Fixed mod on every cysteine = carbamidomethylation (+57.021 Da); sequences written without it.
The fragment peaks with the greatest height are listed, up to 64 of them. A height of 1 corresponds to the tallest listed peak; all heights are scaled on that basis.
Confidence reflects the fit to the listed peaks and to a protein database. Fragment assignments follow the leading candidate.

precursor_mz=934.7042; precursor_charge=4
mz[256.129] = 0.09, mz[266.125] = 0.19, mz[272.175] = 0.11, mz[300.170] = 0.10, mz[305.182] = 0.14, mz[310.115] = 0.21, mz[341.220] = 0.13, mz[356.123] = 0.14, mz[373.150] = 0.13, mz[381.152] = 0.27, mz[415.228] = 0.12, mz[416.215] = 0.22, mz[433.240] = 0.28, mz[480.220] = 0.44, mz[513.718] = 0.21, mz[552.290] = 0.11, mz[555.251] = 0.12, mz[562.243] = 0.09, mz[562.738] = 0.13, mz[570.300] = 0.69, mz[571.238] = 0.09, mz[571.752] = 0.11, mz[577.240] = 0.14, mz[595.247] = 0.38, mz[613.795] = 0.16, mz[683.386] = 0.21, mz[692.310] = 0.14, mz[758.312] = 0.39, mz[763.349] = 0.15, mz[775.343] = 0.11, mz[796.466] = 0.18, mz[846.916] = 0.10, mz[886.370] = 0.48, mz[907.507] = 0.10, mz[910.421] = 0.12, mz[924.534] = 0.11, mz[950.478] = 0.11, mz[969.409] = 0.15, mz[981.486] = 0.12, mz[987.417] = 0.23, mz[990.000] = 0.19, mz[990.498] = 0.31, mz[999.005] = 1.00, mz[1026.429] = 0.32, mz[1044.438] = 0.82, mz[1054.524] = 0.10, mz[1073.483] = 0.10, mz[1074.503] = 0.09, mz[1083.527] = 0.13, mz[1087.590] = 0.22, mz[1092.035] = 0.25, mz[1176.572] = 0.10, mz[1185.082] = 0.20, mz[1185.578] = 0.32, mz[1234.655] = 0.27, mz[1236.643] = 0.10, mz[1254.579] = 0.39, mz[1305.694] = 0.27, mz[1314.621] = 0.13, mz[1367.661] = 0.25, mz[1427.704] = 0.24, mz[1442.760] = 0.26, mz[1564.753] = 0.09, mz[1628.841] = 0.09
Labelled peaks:
305.182	y3 +GTK
433.240	y4 +Q
570.300	y5 +H
683.386	y6 +I
796.466	y7 +L
924.534	y8 +Q
1087.590	y9 +Y
1234.655	y10 +F
1305.694	y11 +A
1442.760	y12 +H
950.478	y17(2+)
999.005	y18(2+) +P
1092.035	y20(2+) +GE
1185.082	y21(2+) +W
310.115	b3 +N[Deamidated]GH
381.152	b4 +A
480.220	b5 +V
595.247	b6 +D
758.312	b7 +Y
886.370	b8 +Q
987.417	b9 +T
1044.438	b10 +G
1254.579	b12 +PI
1367.661	b13 +I
415.228	y4-H2O
416.215	y4-NH3
552.290	y5-H2O
907.507	y8-NH3
990.000	y18-H2O(2+)
990.498	y18-NH3(2+)
1054.524	y19-H2O(2+)
1083.527	y20-NH3(2+)
1176.572	y21-NH3(2+)
577.240	b6-H2O
969.409	b9-H2O
1026.429	b10-H2O
513.718	b10-H2O(2+)
562.243	b11-H2O(2+)
562.738	b11-NH3(2+)
910.421	b17-NH3(2+)
1074.503	b21-H2O(2+)
256.129	internal TGP
266.125	internal QH
272.175	internal IW-CO
300.170	internal IW
373.150	internal WGE
555.251	internal PGTNGQ
1185.578	y21(2+)+i
Candidates:
* N[Deamidated]GHAVDYQTGPIIWGEPGTNGQHAFYQLIHQGTK | probable
Formula: C168H243N47O51 | Precursor error: +0.3 ppm | Intensity explained: 85% | Bond coverage: 23 of 33 | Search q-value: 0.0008 | Organism: Klebsiella pneumoniae | Precursor neutral mass: 3734.788 Da | Order not fixed by the main ion series: N1-H3, P11-I12, G15-E16, G18-Q22, G32-K34

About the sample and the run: The sample material stems from Klebsiella pneumoniae. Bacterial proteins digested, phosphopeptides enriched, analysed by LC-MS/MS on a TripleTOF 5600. Conditions of this sample: extract: phosphopeptide enrichment. Proteolysis was carried out with trypsin. The instrument in this experiment was TripleTOF 5600.